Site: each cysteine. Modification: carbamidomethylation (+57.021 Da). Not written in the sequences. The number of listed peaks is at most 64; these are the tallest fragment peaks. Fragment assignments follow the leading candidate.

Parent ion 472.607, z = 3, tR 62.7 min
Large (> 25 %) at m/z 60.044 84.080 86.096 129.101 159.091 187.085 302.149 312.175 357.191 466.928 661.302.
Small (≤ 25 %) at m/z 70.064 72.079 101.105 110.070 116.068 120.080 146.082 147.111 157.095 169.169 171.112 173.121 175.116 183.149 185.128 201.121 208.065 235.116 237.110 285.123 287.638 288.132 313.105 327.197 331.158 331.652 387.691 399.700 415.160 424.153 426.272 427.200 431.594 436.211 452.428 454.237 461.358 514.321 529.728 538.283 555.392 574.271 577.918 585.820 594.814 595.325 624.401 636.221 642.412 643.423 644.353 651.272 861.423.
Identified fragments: 175.116 y1, 312.175 y2, 427.200 y3, 574.271 y4, 287.638 y4(2+), 661.302 y5, 331.158 y5(2+), 387.691 y6(2+), 861.423 y7, 538.283 y9(2+), 594.814 y10(2+), 644.353 y11(2+), 555.392 b5, 642.412 b6, 585.820 y10-H2O(2+), 624.401 b6-H2O, 101.105 a1, 466.928 prec-NH3(3+), 60.044 S immonium, 72.079 V immonium, 84.080 K-NH3 immonium, 86.096 L/I immonium, 110.070 H immonium, 120.080 F immonium
What it could be:
1. KVLTLSLSFDHR (confidence 0.99)
Chemical formula: C64H106N18O18; Theoretical neutral mass: 1414.7932 Da; Backbone bonds with an ion: 10 of 11; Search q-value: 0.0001; Order not fixed by the main ion series: T4-L5

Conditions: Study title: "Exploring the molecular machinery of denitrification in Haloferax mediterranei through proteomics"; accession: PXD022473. This one is from Haloferax mediterranei ATCC 33500. Recorded for this sample: strain: R-4 (ATCC 33500); material: membrane fraction (detergent micelles); genotype: wild type; treatment: anaerobic with 50 mM nitrate (denitrifying); time: 6 days anaerobic incubation; medium: 20% salt water with 0.5% yeast extract; extract: Triton X-100 solubilised membrane proteins; method: reversed-phase peptide LC, positive ESI QTOF, Auto MS/MS. Digestion: trypsin. Fragmentation was done with CID.